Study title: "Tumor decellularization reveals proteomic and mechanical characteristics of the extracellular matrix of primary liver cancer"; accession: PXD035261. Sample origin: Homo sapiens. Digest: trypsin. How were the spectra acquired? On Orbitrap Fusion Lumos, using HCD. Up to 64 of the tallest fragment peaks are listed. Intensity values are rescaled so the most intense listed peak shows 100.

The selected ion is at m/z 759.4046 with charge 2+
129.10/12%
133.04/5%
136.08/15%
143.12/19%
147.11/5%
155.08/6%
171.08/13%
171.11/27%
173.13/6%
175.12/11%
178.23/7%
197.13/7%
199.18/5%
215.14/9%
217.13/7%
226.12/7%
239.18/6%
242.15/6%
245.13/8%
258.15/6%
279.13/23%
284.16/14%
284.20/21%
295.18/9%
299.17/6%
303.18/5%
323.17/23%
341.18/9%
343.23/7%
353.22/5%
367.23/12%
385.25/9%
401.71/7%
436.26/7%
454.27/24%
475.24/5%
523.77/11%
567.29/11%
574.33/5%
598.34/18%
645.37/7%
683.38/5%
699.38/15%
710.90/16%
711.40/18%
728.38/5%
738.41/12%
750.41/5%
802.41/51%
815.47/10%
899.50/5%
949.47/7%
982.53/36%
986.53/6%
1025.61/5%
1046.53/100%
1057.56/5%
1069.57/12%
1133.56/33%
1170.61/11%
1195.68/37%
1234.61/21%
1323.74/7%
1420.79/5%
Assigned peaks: 129.10 [y1-H2O], 143.12 [a2], 147.11 [y1], 171.11 [b2], 197.13 [int(PV)], 215.14 [int(LT)], 217.13 [int(PF-CO)], 245.13 [int(PF)], 284.20 [b3], 343.23 [y3], 367.23 [b4-H2O], 385.25 [b4], 401.71 [y8^2+], 454.27 [b5-H2O], 475.24 [y9^2+], 523.77 [y10^2+], 567.29 [y11^2+], 738.41 [y8-CH4SO], 802.41 [y8], 949.47 [y9], 982.53 [y10-CH4SO], 1046.53 [y10], 1069.57 [y11-CH4SO], 1133.56 [y11], 1170.61 [y12-CH4SO], 1234.61 [y12]
Best candidate: AVLTSPFPASGM(+15.99)PVK (fair); or AVLTSPFP(+15.99)ASGMPVK (speculative)
Protein match: Collagen alpha-2(VIII) chain (COL8A2, P25067); Organism: Homo sapiens; Observed mass: 1516.795 Da